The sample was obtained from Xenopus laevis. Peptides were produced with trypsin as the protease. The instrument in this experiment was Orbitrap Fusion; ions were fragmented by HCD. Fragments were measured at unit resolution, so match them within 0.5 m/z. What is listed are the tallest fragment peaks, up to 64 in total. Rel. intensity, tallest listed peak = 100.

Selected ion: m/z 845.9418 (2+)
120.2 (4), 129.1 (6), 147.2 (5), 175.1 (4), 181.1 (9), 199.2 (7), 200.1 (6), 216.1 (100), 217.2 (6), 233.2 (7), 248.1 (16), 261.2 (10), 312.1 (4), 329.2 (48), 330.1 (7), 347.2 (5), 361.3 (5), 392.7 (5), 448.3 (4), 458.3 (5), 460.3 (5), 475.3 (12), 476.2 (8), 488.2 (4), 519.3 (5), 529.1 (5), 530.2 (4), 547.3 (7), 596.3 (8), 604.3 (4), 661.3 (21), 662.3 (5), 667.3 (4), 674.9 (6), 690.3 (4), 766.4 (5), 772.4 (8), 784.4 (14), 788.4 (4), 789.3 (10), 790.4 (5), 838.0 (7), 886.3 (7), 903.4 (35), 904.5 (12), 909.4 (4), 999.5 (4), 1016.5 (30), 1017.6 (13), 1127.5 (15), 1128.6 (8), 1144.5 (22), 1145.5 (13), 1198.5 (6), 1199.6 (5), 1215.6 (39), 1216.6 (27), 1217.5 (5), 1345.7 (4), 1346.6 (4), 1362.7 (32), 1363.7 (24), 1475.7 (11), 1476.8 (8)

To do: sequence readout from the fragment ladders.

The uncharged mass of the precursor at m/z 845.9418 (2+) is 1689.869 Da.

y ions, from the C-terminus, starting at water plus a proton (19.018):
y1 147.2: +128.2 = K/Q
y2 248.1: +100.9 = T
y3 361.3: +113.2 = L/I
y4 475.3: +114.0 = N
y5 604.3: +129.0 = E
y6 661.3: +57.0 = G
y7 789.3: +128.0 = K/Q
y8 903.4: +114.1 = N
y9 1016.5: +113.1 = L/I
y10 1144.5: +128.0 = K/Q
y11 1215.6: +71.1 = A
y12 1362.7: +147.1 = F
y13 1475.7: +113.0 = L/I
From the end of the y ladder to the whole peptide (MH+): 215.2 = tentatively K/Q + S, or N + T, order unknown

Stepping through the b ions from the N-terminus, beginning from a proton (1.007):
b2 216.1: +215.1 = tentatively K/Q + S, or N + T, order unknown
b3 329.2: +113.1 = L/I
b4 476.2: +147.0 = F
b5 547.3: +71.1 = A
b7 788.4: +241.1 = tentatively K/Q + L/I, order unknown
b(n) 1216.6: +428.2 = a gap, not read here

So far the sequence reads [gap 215.1]LFA(K/Q)LN(K/Q)GENLT(K/Q), with masses in place of the unread parts. Leu and Ile weigh the same, so both are written L.

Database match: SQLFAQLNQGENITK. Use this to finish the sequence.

215.1 = SQ (calculated 215.091)
The whole peptide comes to 1689.869 Da, against 1689.869 measured.

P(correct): 0.99
Fragment matches: y(1) (147.2), y(2) (248.1), y(3) (361.3), y(4) (475.3), y(5) (604.3), y(6) (661.3), y(7) (789.3), y(8) (903.4), y(9) (1016.5), y(10) (1144.5), y(11) (1215.6), y(12) (1362.7), y(13) (1475.7), b(2) (216.1), b(3) (329.2), b(4) (476.2), b(5) (547.3), b(7) (788.4), b(11) (1216.6), y(1)-H2O (129.1), y(7)-NH3 (772.4), y(8)-NH3 (886.3), y(9)-NH3 (999.5), y(10)-NH3 (1127.5), y(12)-NH3 (1345.7), b(2)-NH3 (199.2), b(3)-NH3 (312.1), b(5)-H2O (529.1), a(4) (448.3), a(5) (519.3), y(6)+i (662.3), y(7)+i (790.4), y(8)+i (904.5), y(9)+i (1017.6), y(10)-NH3+i (1128.6), y(10)+i (1145.5), b(11)+i (1217.5), y(12)-NH3+i (1346.6), y(12)+i (1363.7), y(13)+i (1476.8)